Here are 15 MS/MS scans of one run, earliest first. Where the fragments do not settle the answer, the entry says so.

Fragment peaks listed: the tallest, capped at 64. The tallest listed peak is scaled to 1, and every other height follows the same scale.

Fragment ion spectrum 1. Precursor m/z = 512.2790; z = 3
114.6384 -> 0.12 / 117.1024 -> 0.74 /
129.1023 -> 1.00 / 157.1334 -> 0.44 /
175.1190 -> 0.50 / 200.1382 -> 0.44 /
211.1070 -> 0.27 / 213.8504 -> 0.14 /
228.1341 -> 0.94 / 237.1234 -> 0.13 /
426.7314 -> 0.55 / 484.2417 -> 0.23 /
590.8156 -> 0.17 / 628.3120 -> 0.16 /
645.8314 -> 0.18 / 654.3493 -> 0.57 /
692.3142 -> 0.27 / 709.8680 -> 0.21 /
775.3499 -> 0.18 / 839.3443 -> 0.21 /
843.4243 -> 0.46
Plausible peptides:
* VQQVIDAAHANGRR (fair, 80%)
* VQQVLDAAHANGRR (speculative, 10%)
The I/L forms fit the peaks equally well.
Precursor neutral mass: 1533.815 Da
Matched peaks for the first candidate: 175.1190: y1, 200.1382: a2, 211.1070: b2-17, 228.1341: b2, 426.7314: y8^2, 484.2417: y9^2, 645.8314: y12-17^2, 654.3493: y12^2, 709.8680: y13-17^2

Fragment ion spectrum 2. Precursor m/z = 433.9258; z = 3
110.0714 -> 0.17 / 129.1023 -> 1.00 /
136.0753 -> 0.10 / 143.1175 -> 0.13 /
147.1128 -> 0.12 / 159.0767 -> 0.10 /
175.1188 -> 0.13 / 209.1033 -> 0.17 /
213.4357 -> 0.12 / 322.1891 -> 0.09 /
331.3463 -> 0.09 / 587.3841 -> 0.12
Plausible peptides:
* KEALEAAGVKVGK (tentative, 60%)
Precursor neutral mass: 1298.756 Da
Matched peaks: 129.1023: y1-18, 147.1128: y1, 587.3841: y6

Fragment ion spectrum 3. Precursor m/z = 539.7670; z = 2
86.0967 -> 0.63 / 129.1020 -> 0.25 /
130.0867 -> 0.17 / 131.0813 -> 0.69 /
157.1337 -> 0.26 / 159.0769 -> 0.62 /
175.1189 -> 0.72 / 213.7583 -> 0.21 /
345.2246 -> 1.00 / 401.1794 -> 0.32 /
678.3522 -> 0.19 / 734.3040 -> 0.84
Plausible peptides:
* REDFADVAR (good, 90%)
Modified residues: none
Precursor neutral mass: 1077.519 Da
Matched peaks: 175.1189: y1, 345.2246: y3, 401.1794: b3, 678.3522: y6, 734.3040: b6

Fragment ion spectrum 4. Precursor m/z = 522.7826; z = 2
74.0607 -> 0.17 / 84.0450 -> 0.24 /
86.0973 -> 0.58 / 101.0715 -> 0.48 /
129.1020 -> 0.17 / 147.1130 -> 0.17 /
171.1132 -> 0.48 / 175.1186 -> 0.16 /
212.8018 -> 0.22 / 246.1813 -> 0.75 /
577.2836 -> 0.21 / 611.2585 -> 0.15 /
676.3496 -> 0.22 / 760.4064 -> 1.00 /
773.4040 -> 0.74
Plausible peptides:
* LGTPVTDDVK (firm, 99%)
Modified residues: none
Precursor neutral mass: 1043.551 Da
Matched peaks: 74.0607: immonium T, 86.0973: immonium L/I, 129.1020: y1-18, 147.1130: y1, 171.1132: b2, 246.1813: y2, 577.2836: y5, 676.3496: y6, 773.4040: y7

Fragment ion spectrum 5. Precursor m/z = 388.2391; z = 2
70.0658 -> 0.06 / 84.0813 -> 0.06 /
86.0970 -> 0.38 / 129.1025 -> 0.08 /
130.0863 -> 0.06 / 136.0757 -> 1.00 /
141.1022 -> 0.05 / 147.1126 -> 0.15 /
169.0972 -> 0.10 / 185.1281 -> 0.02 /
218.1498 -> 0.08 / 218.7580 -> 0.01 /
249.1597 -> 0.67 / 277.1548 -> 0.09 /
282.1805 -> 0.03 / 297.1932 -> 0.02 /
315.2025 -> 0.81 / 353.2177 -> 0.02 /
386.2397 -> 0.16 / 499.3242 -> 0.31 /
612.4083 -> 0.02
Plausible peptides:
* YILAPAK (firm, 99%)
Modified residues: none
Precursor neutral mass: 774.464 Da
Matched peaks: 70.0658: immonium P, 84.0813: immonium K-17, 86.0970: immonium L/I, 129.1025: y1-18, 130.0863: y1-17, 136.0757: immonium Y, 141.1022: internal-AP-28, 147.1126: y1, 169.0972: internal-AP, 185.1281: internal-LA, 218.1498: y2, 249.1597: a2, 277.1548: b2, 282.1805: internal-LAP, 297.1932: y3-18, 315.2025: y3, 353.2177: internal-LAPA, 386.2397: y4, 499.3242: y5, 612.4083: y6

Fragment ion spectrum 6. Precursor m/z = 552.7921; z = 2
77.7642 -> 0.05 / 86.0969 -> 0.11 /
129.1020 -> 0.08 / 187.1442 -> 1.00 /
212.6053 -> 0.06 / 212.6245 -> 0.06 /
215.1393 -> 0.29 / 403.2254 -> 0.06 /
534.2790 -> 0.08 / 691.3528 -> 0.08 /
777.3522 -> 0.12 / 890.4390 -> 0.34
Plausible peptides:
* TILNEMGAQK (good, 90%)
Modified residues: none
Precursor neutral mass: 1103.570 Da
Matched peaks: 86.0969: immonium L/I, 129.1020: y1-18, 187.1442: a2, 215.1393: b2, 403.2254: y4, 534.2790: y5, 777.3522: y7, 890.4390: y8

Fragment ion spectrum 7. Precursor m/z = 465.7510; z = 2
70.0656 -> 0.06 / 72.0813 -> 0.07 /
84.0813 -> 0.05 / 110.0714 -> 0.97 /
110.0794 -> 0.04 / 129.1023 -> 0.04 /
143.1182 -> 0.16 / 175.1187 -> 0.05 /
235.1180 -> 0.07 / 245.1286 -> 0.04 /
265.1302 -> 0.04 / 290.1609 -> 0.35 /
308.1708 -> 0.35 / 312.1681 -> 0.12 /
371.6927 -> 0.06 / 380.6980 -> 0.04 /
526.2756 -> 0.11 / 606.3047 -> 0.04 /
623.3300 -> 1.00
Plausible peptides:
* HLGWVYR (speculative, 35%)
Precursor neutral mass: 929.487 Da
Matched peaks: 72.0813: immonium V, 110.0714: immonium H, 175.1187: y1, 290.1609: b3-18, 308.1708: b3, 312.1681: y4^2, 606.3047: y4-17, 623.3300: y4

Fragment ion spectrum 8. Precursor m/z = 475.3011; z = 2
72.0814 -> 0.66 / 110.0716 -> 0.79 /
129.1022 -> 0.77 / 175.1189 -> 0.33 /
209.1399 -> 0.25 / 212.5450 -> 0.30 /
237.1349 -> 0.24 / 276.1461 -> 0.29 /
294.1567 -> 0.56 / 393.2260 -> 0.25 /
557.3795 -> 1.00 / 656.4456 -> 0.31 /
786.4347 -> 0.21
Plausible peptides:
* GVHVLGLVR (good, 90%)
Modified residues: none
Precursor neutral mass: 948.588 Da
Matched peaks: 72.0814: immonium V, 110.0716: immonium H, 129.1022: a2, 175.1189: y1, 209.1399: internal-VH-28, 237.1349: internal-VH, 276.1461: b3-18, 294.1567: b3, 393.2260: b4, 557.3795: y5, 656.4456: y6

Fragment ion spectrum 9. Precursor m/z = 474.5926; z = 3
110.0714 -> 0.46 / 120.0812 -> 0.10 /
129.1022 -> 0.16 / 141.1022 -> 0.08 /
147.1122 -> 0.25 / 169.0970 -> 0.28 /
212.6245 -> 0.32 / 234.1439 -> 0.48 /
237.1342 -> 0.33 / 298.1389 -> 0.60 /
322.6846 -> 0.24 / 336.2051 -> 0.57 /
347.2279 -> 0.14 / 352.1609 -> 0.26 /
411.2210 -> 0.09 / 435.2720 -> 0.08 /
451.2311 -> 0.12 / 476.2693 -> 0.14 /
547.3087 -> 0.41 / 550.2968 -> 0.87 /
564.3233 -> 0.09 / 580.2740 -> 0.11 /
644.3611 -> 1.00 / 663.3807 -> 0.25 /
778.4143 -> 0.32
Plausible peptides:
* VVHVDIDPAEISK (firm, 99%)
Modified residues: none
Precursor neutral mass: 1420.756 Da
Matched peaks: 110.0714: immonium H, 129.1022: y1-18, 141.1022: internal-PA-28, 147.1122: y1, 169.0970: internal-PA, 234.1439: y2, 237.1342: internal-VH, 298.1389: internal-PAE, 322.6846: y6^2, 336.2051: b3, 347.2279: y3, 352.1609: internal-HVD, 411.2210: internal-PAEI, 435.2720: b4, 451.2311: internal-VHVD, 476.2693: y4, 547.3087: y5, 550.2968: b5, 644.3611: y6, 663.3807: b6, 778.4143: b7

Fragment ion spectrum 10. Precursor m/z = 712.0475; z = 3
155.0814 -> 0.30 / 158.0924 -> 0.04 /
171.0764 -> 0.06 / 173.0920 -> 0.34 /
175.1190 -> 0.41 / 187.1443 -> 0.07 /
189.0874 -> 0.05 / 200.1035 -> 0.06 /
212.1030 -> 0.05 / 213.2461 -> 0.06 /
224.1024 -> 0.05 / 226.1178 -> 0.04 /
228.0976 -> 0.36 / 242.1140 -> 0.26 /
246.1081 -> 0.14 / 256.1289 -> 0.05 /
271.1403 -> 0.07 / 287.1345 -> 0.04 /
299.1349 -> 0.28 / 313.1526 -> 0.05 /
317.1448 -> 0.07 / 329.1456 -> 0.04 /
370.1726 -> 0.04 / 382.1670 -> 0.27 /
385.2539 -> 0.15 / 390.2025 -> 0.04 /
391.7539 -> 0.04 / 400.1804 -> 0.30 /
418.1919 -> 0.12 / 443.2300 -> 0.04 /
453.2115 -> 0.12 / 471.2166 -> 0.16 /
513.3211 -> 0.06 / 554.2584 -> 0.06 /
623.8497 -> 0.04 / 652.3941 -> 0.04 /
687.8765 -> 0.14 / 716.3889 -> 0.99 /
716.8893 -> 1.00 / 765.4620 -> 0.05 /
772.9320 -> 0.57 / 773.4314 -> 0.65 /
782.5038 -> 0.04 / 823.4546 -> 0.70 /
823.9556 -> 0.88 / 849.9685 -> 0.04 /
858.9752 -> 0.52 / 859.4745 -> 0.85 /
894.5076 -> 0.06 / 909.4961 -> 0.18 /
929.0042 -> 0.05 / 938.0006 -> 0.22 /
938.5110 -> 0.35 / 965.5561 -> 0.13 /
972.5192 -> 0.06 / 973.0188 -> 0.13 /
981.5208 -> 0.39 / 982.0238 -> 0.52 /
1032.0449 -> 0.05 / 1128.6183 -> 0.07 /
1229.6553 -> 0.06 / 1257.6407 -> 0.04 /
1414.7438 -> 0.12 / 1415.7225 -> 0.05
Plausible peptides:
* ATSGTATIGGATYAELRQPLR (firm, 99%)
Modified residues: none
Precursor neutral mass: 2133.121 Da
Matched peaks: 155.0814: b2-18, 158.0924: y1-17, 171.0764: internal-TS-18, 173.0920: b2, 175.1190: y1, 189.0874: internal-TS, 226.1178: internal-QP, 228.0976: internal-TSG-18, 242.1140: b3-18, 246.1081: internal-TSG, 287.1345: internal-GGAT, 299.1349: b4-18, 317.1448: b4, 385.2539: y3, 391.7539: y6^2, 400.1804: b5-18, 418.1919: b5, 471.2166: b6-18, 513.3211: y4, 623.8497: y10^2, 652.3941: y5-17, 687.8765: y12^2, 716.3889: y13^2, 716.8893: y13^2 iso1, 765.4620: y6-17, 772.9320: y14^2, 773.4314: y14^2 iso1, 782.5038: y6, 823.4546: y15^2, 823.9556: y15^2 iso1, 849.9685: y16-18^2, 858.9752: y16^2, 859.4745: y16^2 iso1, 894.5076: y7-17, 909.4961: y17^2, 929.0042: y18-18^2, 938.0006: y18^2, 965.5561: y8-17, 972.5192: y19-18^2, 973.0188: y19-17^2, 981.5208: y19^2, 982.0238: y19^2 iso1, 1032.0449: y20^2, 1128.6183: y9-17, 1229.6553: y10-17, 1414.7438: y13-17

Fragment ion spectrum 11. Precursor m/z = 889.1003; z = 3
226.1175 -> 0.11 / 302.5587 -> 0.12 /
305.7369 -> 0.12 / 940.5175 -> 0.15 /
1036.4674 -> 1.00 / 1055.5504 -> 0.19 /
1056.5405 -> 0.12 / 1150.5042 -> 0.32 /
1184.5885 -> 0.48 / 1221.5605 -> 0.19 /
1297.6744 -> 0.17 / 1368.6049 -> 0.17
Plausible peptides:
* GRIVEQGTVDEIFANPQQEYTDR (good, 90%)
Modified residues: none
Precursor neutral mass: 2664.279 Da
Matched peaks: 226.1175: internal-PQ, 940.5175: b9, 1036.4674: y8, 1055.5504: b10, 1056.5405: b19^2, 1150.5042: y9, 1184.5885: b11, 1221.5605: y10, 1297.6744: b12, 1368.6049: y11

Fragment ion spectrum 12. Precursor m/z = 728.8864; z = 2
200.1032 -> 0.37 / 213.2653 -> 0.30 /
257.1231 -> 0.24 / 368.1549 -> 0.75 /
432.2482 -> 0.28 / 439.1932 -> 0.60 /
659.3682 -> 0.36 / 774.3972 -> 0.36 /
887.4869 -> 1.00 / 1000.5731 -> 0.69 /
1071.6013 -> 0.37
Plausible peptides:
* EGAQALIDAGVDAVK (good, 90%)
Modified residues: none
Precursor neutral mass: 1455.758 Da
Matched peaks: 200.1032: internal-AQ, 257.1231: internal-GAQ, 368.1549: b4-18, 432.2482: y4, 439.1932: b5-18, 659.3682: y7, 774.3972: y8, 887.4869: y9, 1000.5731: y10, 1071.6013: y11

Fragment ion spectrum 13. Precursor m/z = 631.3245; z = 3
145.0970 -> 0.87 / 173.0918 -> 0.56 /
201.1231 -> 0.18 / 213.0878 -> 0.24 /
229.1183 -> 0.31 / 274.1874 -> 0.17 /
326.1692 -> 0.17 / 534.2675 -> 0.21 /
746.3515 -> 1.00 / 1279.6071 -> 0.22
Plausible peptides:
* TAIDLVPLDAHPMDEVR (good, 90%)
Modified residues: none
Precursor neutral mass: 1890.952 Da
Matched peaks: 145.0970: a2, 173.0918: b2, 201.1231: internal-ID-28, 229.1183: internal-ID, 274.1874: y2, 326.1692: internal-PLD, 534.2675: internal-PLDAH, 746.3515: y6, 1279.6071: y11

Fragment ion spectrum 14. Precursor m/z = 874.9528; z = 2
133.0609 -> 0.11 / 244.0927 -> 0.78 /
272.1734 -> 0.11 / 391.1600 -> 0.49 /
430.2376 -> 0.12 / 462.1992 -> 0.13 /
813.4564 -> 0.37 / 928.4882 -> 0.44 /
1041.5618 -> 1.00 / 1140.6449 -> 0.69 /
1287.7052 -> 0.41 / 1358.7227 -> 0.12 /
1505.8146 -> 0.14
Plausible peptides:
* DQFAFVLDGNVISAPR (firm, 99%)
Modified residues: none
Precursor neutral mass: 1747.891 Da
Matched peaks: 244.0927: b2, 272.1734: y2, 391.1600: b3, 430.2376: y4, 462.1992: b4, 813.4564: y8, 928.4882: y9, 1041.5618: y10, 1140.6449: y11, 1287.7052: y12, 1358.7227: y13, 1505.8146: y14

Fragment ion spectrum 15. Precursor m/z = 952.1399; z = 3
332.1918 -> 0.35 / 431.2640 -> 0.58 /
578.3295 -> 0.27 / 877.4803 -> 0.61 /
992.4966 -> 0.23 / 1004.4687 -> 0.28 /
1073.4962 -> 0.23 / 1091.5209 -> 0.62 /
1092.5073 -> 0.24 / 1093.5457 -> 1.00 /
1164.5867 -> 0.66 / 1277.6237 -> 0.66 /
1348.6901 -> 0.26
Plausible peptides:
* SIFDRNEAASWASAALATDGEIFVGGAK (good, 90%)
Modified residues: none
Precursor neutral mass: 2853.398 Da
Matched peaks: 332.1918: y4, 431.2640: y5, 578.3295: y6, 877.4803: y9, 992.4966: y10, 1004.4687: b9, 1073.4962: b10-18, 1091.5209: b10, 1093.5457: y11, 1164.5867: y12, 1348.6901: y14

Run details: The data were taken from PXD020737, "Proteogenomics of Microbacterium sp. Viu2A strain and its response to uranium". Organism(s): Microbacterium sp. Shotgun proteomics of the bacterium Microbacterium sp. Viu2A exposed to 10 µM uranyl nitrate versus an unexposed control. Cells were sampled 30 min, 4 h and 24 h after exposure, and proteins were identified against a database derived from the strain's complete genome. Recorded for this sample: strain: Viu2A. The peptides result from digestion with trypsin. Data were collected on Q Exactive HF.